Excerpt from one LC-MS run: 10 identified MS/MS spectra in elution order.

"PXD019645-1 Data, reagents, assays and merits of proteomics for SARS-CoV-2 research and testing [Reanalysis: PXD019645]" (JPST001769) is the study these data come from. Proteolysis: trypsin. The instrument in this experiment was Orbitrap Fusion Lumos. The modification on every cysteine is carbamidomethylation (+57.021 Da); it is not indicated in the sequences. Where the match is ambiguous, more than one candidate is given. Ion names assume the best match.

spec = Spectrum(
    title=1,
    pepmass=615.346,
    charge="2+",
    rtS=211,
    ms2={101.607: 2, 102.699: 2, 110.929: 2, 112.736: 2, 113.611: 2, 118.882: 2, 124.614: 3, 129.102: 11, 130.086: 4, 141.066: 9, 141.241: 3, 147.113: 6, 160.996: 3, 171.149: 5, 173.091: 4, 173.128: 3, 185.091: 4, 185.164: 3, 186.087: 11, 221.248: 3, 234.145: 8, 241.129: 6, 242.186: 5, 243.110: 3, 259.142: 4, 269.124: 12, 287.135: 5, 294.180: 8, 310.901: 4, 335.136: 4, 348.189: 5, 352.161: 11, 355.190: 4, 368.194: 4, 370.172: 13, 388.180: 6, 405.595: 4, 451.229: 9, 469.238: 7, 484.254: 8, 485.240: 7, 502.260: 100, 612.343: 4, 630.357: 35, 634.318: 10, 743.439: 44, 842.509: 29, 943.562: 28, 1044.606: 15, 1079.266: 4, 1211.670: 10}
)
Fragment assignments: [(147.11, "y1 +K"), (234.15, "y2 +S"), (348.19, "y3 +N"), (502.26, "y5 +PG"), (630.36, "y6 +K"), (743.44, "y7 +L"), (842.51, "y8 +V"), (943.56, "y9 +T"), (1044.61, "y10 +T"), (186.09, "b3 +GGA"), (287.14, "b4 +T"), (388.18, "b5 +T"), (129.10, "y1-H2O"), (130.09, "y1-NH3"), (484.25, "y5-H2O"), (485.24, "y5-NH3"), (612.34, "y6-H2O"), (269.12, "b4-H2O"), (370.17, "b5-H2O"), (469.24, "b6-H2O"), (259.14, "a4"), (173.09, "int. AT"), (242.19, "int. LK")]
Suggested sequence: GGATTVLKPGNSK
Assignment confidence: secure
Not ruled out: -
Intensity explained: 74%

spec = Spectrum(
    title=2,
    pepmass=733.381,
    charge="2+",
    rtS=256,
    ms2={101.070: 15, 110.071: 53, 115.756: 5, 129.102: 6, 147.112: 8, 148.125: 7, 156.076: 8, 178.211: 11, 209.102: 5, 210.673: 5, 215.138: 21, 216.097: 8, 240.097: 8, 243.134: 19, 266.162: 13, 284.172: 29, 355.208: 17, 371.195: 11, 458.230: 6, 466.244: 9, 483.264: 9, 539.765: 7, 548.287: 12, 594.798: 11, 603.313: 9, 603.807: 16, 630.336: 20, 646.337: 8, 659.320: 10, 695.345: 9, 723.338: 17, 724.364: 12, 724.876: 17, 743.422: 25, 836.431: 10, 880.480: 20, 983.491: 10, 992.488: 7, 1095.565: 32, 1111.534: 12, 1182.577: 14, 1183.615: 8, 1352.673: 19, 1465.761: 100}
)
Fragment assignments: [(147.11, "y1 +K"), (284.17, "y2 +H"), (355.21, "y3 +A"), (483.26, "y4 +Q"), (630.34, "y5 +F"), (743.42, "y6 +L"), (880.48, "y7 +H"), (1095.57, "y9 +SQ"), (548.29, "y9(2+)"), (1352.67, "y11 +EQ"), (243.13, "b2 +IE"), (371.20, "b3 +Q"), (458.23, "b4 +S"), (723.34, "b6 +QH"), (836.43, "b7 +L"), (983.49, "b8 +F"), (1111.53, "b9 +Q"), (1182.58, "b10 +A"), (129.10, "y1-H2O"), (266.16, "y2-H2O"), (466.24, "y4-NH3"), (539.77, "y9-NH3(2+)"), (603.31, "y10-H2O(2+)"), (603.81, "y10-NH3(2+)"), (215.14, "a2"), (695.35, "a6"), (724.36, "precursor-H2O(2+)"), (724.88, "precursor-NH3(2+)"), (1465.76, "precursor"), (209.10, "int. AH"), (216.10, "int. QS"), (101.07, "Q immonium"), (110.07, "H immonium")]
Suggested sequence: IEQSQHLFQAHK
Assignment confidence: secure
Not ruled out: -
Intensity explained: 87%

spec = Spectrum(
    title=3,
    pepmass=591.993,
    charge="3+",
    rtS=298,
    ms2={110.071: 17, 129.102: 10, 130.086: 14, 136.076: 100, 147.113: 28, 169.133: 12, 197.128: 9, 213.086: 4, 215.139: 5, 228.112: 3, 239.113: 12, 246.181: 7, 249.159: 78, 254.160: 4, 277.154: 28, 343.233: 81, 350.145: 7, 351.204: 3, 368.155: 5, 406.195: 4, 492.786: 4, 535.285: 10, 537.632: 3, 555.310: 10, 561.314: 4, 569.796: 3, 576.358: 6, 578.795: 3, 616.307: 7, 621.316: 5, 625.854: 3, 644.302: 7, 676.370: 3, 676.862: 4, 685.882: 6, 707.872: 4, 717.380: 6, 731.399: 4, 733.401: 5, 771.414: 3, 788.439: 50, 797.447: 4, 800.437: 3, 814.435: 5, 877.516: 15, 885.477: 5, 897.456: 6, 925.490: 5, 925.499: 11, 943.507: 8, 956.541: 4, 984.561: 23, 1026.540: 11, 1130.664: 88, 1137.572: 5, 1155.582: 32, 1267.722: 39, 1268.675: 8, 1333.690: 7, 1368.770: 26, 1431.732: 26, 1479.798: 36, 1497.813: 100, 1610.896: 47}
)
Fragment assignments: [(147.11, "y1 +K"), (246.18, "y2 +V"), (343.23, "y3 +P"), (555.31, "y5 +PD"), (877.52, "y8 +PPK"), (1130.66, "y10 +PR"), (1267.72, "y11 +H"), (1368.77, "y12 +T"), (1497.81, "y13 +E"), (1610.90, "y14 +L"), (277.15, "b2 +YL"), (406.20, "b3 +E"), (644.30, "b5 +TH"), (897.46, "b7 +PR"), (1431.73, "b12"), (814.44, "b14(2+) +PV"), (129.10, "y1-H2O"), (130.09, "y1-NH3"), (625.85, "y11-NH3(2+)"), (676.37, "y12-NH3(2+)"), (1479.80, "y13-H2O"), (249.16, "a2"), (616.31, "a5"), (169.13, "int. PV-CO"), (197.13, "int. PV"), (213.09, "int. PD"), (239.11, "int. TH"), (254.16, "int. PR"), (350.15, "int. ETH-H2O"), (368.16, "int. ETH"), (535.29, "int. PPKPD"), (576.36, "int. PRPPK"), (110.07, "H immonium"), (136.08, "Y immonium")]
Suggested sequence: YLETHPRPPKPDPVK
Assignment confidence: secure
Not ruled out: -
Intensity explained: 78%

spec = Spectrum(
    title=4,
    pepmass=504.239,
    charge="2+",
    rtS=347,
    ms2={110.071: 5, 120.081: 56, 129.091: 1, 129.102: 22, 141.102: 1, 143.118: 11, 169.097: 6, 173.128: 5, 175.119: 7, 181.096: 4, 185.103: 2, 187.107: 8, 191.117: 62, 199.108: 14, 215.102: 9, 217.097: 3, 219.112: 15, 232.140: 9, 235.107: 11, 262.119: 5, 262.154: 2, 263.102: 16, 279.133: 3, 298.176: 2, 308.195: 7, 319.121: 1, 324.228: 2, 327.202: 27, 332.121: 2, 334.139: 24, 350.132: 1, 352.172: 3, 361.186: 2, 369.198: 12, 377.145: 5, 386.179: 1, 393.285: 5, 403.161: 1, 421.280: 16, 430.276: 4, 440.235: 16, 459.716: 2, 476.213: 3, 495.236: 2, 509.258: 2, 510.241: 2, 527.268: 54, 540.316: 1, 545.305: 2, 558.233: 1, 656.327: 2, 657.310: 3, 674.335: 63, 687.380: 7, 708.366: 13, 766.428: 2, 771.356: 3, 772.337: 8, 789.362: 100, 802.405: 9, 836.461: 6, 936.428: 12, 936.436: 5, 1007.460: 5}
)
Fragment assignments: [(175.12, "y1 +R"), (232.14, "y2 +G"), (369.20, "y3 +H"), (440.24, "y4 +A"), (527.27, "y5 +S"), (674.34, "y6 +F"), (789.36, "y7 +D"), (936.43, "y8 +F"), (219.11, "b2 +AF"), (334.14, "b3 +D"), (352.17, "y3-NH3"), (509.26, "y5-H2O"), (510.24, "y5-NH3"), (656.33, "y6-H2O"), (657.31, "y6-NH3"), (771.36, "y7-H2O"), (772.34, "y7-NH3"), (386.18, "y7-H2O(2+)"), (459.72, "y8-H2O(2+)"), (191.12, "a2"), (495.24, "precursor-H2O(2+)"), (1007.46, "precursor"), (217.10, "int. FS-H2O"), (235.11, "int. FS"), (263.10, "int. FD"), (332.12, "int. DFS-H2O"), (350.13, "int. DFS"), (110.07, "H immonium"), (120.08, "F immonium")]
Suggested sequence: AFDFSAHGR
Assignment confidence: secure
Not ruled out: -
Intensity explained: 70%

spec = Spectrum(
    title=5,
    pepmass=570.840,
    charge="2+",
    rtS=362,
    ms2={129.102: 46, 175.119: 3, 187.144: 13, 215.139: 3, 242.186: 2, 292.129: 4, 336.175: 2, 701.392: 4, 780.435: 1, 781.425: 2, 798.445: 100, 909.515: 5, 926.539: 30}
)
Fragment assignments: [(175.12, "y1 +R"), (701.39, "y6"), (798.45, "y7 +P"), (926.54, "y8 +K"), (215.14, "b2 +TL"), (780.44, "y7-H2O"), (781.43, "y7-NH3"), (909.52, "y8-NH3"), (187.14, "a2"), (242.19, "int. LK")]
Suggested sequence: TLKPEGNILR
Assignment confidence: probable
Not ruled out: -
Intensity explained: 76%

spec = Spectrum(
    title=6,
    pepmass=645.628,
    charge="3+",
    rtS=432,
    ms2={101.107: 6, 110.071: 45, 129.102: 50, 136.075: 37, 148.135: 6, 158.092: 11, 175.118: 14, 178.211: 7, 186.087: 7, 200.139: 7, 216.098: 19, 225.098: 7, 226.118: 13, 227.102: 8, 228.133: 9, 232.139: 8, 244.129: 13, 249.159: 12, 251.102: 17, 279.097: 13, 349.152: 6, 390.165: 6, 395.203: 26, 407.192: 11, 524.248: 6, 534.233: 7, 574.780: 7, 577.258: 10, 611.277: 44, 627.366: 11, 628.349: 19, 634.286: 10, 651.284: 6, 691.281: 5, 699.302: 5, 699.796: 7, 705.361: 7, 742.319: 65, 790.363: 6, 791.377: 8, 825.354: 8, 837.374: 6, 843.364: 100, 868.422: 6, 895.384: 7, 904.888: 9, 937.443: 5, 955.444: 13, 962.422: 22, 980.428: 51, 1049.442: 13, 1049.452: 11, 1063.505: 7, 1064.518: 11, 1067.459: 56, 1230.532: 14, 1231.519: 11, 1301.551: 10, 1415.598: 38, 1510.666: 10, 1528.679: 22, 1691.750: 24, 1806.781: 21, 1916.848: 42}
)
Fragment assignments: [(175.12, "y1 +R"), (232.14, "y2 +G"), (395.20, "y3 +Y"), (524.25, "y4 +E"), (611.28, "y5 +S"), (742.32, "y6 +M"), (843.36, "y7 +T"), (980.43, "y8 +H"), (1067.46, "y9 +S"), (534.23, "y9(2+)"), (1230.53, "y10 +Y"), (1301.55, "y11 +A"), (651.28, "y11(2+)"), (1415.60, "y12 +N"), (1528.68, "y13 +I"), (1691.75, "y14 +Y"), (1806.78, "y15 +D"), (244.13, "b2 +KD"), (407.19, "b3 +Y"), (705.36, "b6 +INA"), (868.42, "b7 +Y"), (955.44, "b8 +S"), (158.09, "y1-NH3"), (825.35, "y7-H2O"), (962.42, "y8-H2O"), (1049.45, "y9-H2O"), (699.30, "y12-H2O(2+)"), (699.80, "y12-NH3(2+)"), (1510.67, "y13-H2O"), (837.37, "y14-H2O(2+)"), (895.38, "y15-NH3(2+)"), (226.12, "b2-H2O"), (227.10, "b2-NH3"), (390.17, "b3-NH3"), (937.44, "b8-H2O"), (101.11, "a1"), (186.09, "int. NA"), (200.14, "int. IN-CO"), (225.10, "int. SH"), (228.13, "int. IN"), (251.10, "int. YS"), (279.10, "int. DY"), (349.15, "int. NAY"), (110.07, "H immonium"), (136.08, "Y immonium")]
Suggested sequence: KDYINAYSHTMSEYGR
Assignment confidence: secure
Not ruled out: -
Intensity explained: 76%

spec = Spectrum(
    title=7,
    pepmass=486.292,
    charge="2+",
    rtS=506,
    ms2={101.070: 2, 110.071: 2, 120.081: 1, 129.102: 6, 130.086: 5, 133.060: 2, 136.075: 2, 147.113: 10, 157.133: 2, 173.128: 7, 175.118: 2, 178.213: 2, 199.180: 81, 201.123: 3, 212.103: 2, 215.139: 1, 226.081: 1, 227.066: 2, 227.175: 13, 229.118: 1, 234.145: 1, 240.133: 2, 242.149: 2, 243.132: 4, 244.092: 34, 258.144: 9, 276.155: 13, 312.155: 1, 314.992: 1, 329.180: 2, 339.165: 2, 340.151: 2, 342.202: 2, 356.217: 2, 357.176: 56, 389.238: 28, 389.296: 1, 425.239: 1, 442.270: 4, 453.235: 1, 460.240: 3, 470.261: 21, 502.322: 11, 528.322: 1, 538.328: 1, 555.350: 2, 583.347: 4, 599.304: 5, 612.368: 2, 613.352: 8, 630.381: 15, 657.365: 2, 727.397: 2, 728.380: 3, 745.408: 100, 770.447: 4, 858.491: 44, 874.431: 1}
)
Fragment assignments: [(147.11, "y1 +K"), (276.16, "y2 +E"), (389.24, "y3 +I"), (502.32, "y4 +I"), (630.38, "y5 +Q"), (745.41, "y6 +D"), (858.49, "y7 +I"), (227.18, "b2 +II"), (342.20, "b3 +D"), (470.26, "b4 +Q"), (583.35, "b5 +I"), (129.10, "y1-H2O"), (130.09, "y1-NH3"), (258.14, "y2-H2O"), (612.37, "y5-H2O"), (613.35, "y5-NH3"), (727.40, "y6-H2O"), (728.38, "y6-NH3"), (453.24, "b4-NH3"), (199.18, "a2"), (555.35, "a5"), (201.12, "int. ID-CO"), (215.14, "int. IE-CO"), (229.12, "int. ID"), (242.15, "int. QI"), (243.13, "int. IE"), (244.09, "int. DQ"), (356.22, "int. IIE"), (357.18, "int. IDQ"), (101.07, "Q immonium")]
Suggested sequence: IIDQIIEK
Assignment confidence: secure
Not ruled out: -
Intensity explained: 89%

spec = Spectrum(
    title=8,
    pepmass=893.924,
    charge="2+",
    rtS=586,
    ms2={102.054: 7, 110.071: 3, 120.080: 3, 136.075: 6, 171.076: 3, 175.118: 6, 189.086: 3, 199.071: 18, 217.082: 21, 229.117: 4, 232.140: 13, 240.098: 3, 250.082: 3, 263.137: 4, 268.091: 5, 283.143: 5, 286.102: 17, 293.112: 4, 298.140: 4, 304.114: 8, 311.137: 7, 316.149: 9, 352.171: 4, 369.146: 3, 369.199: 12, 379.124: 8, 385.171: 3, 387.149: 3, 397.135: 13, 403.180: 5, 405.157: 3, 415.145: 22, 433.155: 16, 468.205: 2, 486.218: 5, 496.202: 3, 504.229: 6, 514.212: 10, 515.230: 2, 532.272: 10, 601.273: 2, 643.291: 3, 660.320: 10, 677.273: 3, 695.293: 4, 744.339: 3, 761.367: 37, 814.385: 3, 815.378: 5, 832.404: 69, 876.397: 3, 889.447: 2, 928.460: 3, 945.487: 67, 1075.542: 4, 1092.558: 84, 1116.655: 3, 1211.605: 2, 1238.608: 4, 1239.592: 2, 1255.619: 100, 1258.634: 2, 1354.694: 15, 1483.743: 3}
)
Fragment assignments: [(175.12, "y1 +R"), (232.14, "y2 +G"), (369.20, "y3 +H"), (660.32, "y5 +QY"), (761.37, "y6 +T"), (832.40, "y7 +A"), (945.49, "y8 +L"), (1092.56, "y9 +F"), (1255.62, "y10 +Y"), (1354.69, "y11 +V"), (1483.74, "y12 +E"), (217.08, "b2 +ES"), (304.11, "b3 +S"), (433.16, "b4 +E"), (695.29, "b6 +VY"), (352.17, "y3-NH3"), (515.23, "y4-NH3"), (643.29, "y5-NH3"), (744.34, "y6-NH3"), (815.38, "y7-NH3"), (928.46, "y8-NH3"), (199.07, "b2-H2O"), (286.10, "b3-H2O"), (415.15, "b4-H2O"), (514.21, "b5-H2O"), (677.27, "b6-H2O"), (102.05, "a1"), (189.09, "a2"), (229.12, "int. EV"), (263.14, "int. VY"), (283.14, "int. YF-CO"), (298.14, "int. SEV-H2O"), (311.14, "int. YF"), (316.15, "int. SEV"), (403.18, "int. SSEV"), (110.07, "H immonium"), (120.08, "F immonium"), (136.08, "Y immonium")]
Suggested sequence: ESSEVYFLATQYHGR
Assignment confidence: secure
Not ruled out: -
Intensity explained: 85%

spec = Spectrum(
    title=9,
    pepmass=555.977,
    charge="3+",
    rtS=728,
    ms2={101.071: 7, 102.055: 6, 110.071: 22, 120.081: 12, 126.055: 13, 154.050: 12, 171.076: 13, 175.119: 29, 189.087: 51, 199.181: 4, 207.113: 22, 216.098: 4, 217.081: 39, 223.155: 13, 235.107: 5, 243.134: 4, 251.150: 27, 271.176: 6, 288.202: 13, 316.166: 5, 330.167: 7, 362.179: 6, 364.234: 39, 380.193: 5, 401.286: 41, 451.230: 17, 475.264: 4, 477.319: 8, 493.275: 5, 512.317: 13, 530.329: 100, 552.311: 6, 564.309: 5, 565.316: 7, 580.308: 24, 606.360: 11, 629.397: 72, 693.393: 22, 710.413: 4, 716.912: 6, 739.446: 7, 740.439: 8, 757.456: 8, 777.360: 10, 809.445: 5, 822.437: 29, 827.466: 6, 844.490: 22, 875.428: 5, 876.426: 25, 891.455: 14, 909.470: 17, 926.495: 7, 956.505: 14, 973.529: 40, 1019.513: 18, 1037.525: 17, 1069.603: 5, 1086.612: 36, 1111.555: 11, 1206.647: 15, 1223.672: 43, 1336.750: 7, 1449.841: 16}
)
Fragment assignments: [(175.12, "y1 +R"), (288.20, "y2 +L"), (401.29, "y3 +L"), (530.33, "y4 +E"), (629.40, "y5 +V"), (757.46, "y6 +Q"), (844.49, "y7 +S"), (973.53, "y8 +E"), (1086.61, "y9 +I"), (1223.67, "y10 +H"), (1336.75, "y11 +L"), (1449.84, "y12 +L"), (217.08, "b2 +SE"), (330.17, "b3 +L"), (580.31, "b5 +LH"), (693.39, "b6 +I"), (822.44, "b7 +E"), (909.47, "b8 +S"), (1037.53, "b9 +Q"), (271.18, "y2-NH3"), (512.32, "y4-H2O"), (739.45, "y6-H2O"), (827.47, "y7-NH3"), (956.51, "y8-NH3"), (1206.65, "y10-NH3"), (716.91, "y12-NH3(2+)"), (891.46, "b8-H2O"), (1019.51, "b9-H2O"), (189.09, "a2"), (552.31, "a5"), (216.10, "int. SQ"), (223.16, "int. LH-CO"), (243.13, "int. EL"), (251.15, "int. LH"), (362.18, "int. HIE-H2O"), (364.23, "int. LLH"), (380.19, "int. HIE"), (477.32, "int. LLHI"), (493.28, "int. ELLH"), (101.07, "Q immonium"), (102.06, "E immonium"), (110.07, "H immonium")]
Suggested sequence: SELLHIESQVELLR
Assignment confidence: secure
Not ruled out: -
Intensity explained: 81%

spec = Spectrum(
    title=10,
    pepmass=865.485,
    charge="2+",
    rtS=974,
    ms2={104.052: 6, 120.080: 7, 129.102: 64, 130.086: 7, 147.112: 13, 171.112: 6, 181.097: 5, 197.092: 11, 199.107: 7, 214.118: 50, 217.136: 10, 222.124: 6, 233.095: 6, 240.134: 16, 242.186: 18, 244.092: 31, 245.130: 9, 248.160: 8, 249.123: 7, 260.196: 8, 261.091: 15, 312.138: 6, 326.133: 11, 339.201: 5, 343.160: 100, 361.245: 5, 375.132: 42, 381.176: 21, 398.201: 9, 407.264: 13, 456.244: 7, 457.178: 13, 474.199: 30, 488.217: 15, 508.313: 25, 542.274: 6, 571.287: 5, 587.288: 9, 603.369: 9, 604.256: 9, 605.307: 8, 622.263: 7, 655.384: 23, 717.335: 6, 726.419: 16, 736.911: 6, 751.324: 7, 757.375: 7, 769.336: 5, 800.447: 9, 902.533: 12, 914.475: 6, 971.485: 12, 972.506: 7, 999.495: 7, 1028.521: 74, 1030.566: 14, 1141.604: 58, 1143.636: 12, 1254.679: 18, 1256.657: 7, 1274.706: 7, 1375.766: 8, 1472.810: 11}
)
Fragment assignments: [(147.11, "y1 +K"), (248.16, "y2 +T"), (361.25, "y3 +L"), (603.37, "y5 +EL"), (902.53, "y7 +WI"), (1274.71, "y10 +MLQ"), (1375.77, "y11 +T"), (1472.81, "y12 +P"), (736.91, "y12(2+)"), (456.24, "b4"), (587.29, "b5 +M"), (129.10, "y1-H2O"), (130.09, "y1-NH3"), (240.13, "b2-H2O"), (104.05, "M immonium")]
Suggested sequence: EKPTMLQWIELLTK
Assignment confidence: probable
Not ruled out: -
Intensity explained: 19%